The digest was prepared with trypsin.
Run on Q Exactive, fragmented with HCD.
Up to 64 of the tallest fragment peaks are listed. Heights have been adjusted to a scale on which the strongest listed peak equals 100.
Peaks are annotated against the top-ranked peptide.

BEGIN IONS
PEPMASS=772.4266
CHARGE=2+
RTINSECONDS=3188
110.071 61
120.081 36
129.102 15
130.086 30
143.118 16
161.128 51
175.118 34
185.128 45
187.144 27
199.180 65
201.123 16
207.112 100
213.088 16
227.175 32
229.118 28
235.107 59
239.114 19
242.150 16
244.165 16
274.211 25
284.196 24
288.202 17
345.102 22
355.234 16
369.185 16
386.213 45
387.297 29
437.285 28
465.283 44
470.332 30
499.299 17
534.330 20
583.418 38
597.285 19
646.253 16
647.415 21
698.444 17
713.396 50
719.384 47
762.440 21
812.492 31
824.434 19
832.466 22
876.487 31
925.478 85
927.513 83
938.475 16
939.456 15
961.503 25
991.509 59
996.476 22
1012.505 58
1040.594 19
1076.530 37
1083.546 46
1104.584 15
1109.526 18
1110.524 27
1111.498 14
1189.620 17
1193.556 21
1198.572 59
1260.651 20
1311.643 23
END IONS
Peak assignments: y1 (175.12) | y3 (386.21) | y4 (499.30) | y6 (719.38) | y7 (832.47) | y8 (961.50) | y9 (1076.53) | y10 (1189.62) | y11 (1260.65) | b2 (185.13) | b3 (284.20) | b4 (355.23) | y3-NH3 (369.19)
Top candidate: IAVALDELGYIPNR, 0.99
Molecular formula: C70H114N18O21
Bonds covered: 10 of 13
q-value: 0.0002
Neutral mass: 1542.839 Da
Order not fixed by the main ion series: I1-A2, G9-Y10, P12-N13